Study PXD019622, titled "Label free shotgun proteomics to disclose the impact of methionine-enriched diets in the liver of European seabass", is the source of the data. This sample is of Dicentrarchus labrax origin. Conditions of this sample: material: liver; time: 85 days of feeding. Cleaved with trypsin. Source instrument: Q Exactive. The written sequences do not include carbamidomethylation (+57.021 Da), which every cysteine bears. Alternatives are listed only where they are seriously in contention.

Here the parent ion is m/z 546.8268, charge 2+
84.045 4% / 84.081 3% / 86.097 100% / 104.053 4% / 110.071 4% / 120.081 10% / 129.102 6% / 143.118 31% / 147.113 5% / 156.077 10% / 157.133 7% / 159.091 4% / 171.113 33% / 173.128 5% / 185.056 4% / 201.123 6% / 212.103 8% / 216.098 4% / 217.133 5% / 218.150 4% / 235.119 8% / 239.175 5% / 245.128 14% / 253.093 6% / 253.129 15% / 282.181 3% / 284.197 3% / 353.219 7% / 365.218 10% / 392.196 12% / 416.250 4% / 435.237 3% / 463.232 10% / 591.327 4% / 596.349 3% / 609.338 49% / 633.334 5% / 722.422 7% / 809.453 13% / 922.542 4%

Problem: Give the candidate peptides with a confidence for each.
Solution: VAISIPFFAK, probability 99%

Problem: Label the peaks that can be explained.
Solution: imm. K-NH3 84.081, imm. L/I 86.097, imm. F 120.081, y1-H2O 129.102, a2 143.118, y1 147.113, b2 171.113, y2-NH3 201.123, internal PF-CO 217.133, y2 218.150, internal PF 245.128, b3 284.197, b4-H2O 353.219, y3 365.218, internal PFF 392.196, internal PFFA 463.232, y5 609.338, y6 722.422, y7 809.453, y8 922.542

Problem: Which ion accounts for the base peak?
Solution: m/z 86.097, ion imm. L/I, the immonium ion of leucine or isoleucine.

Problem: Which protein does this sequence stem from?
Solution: Dihydropyrimidine dehydrogenase [NADP(+)] (dpydb, A0A8C4DAH5), residues 697 to 706.